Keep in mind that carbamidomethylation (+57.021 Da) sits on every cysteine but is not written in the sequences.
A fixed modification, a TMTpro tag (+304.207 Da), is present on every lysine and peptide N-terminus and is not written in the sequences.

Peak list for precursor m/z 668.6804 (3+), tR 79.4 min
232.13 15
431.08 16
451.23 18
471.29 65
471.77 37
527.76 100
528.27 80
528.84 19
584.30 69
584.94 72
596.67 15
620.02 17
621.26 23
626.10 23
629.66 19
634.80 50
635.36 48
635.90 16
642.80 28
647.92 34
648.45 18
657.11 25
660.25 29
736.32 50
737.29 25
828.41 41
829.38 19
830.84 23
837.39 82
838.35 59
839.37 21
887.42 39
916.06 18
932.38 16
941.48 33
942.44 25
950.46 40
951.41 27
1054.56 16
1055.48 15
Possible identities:
#1 SSYGEILLTDEM(ox)LGR, firm, 99%
Elemental formula: C80[13C]7H143N19[15N]2O30S | Mass error: -0.6 ppm | Cleavages seen: 8 of 14 | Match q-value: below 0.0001 | Observed mass: 2003.019 Da | Residues whose order the peaks leave open: S1-E5, E11-M12, G14-R15
Interpreted peaks:
232.13 15 y2
431.08 16 ?
451.23 18 a2
471.29 65 ?
471.77 37 ?
527.76 100 b7++
528.27 80 ?
528.84 19 ?
584.30 69 b8++
584.94 72 ?
596.67 15 ?
620.02 17 ?
621.26 23 y5
626.10 23 b9-H2O++
629.66 19 ?
634.80 50 b9++
635.36 48 ?
635.90 16 ?
642.80 28 ?
647.92 34 ?
648.45 18 ?
657.11 25 ?
660.25 29 ?
736.32 50 y6
737.29 25 y6 M+1
828.41 41 b5
829.38 19 b5 M+1
830.84 23 b12++
837.39 82 y7
838.35 59 ?
839.37 21 ?
887.42 39 b13++
916.06 18 ?
932.38 16 ?
941.48 33 b6
942.44 25 b6 M+1
950.46 40 y8
951.41 27 y8 M+1
1054.56 16 b7
1055.48 15 ?

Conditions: The biological source of the sample is Streptomyces formicae. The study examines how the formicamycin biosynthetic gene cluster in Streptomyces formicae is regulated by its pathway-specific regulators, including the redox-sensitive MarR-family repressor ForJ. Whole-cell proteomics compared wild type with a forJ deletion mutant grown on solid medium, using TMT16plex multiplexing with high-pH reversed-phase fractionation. Experimental condition: material: whole-cell biomass; medium: SFM agar; time: 5 days growth. Digestion was done with trypsin. The fragmentation method was CID, and the measurements were made on Orbitrap Eclipse. Fragment tolerance: 0.5 m/z.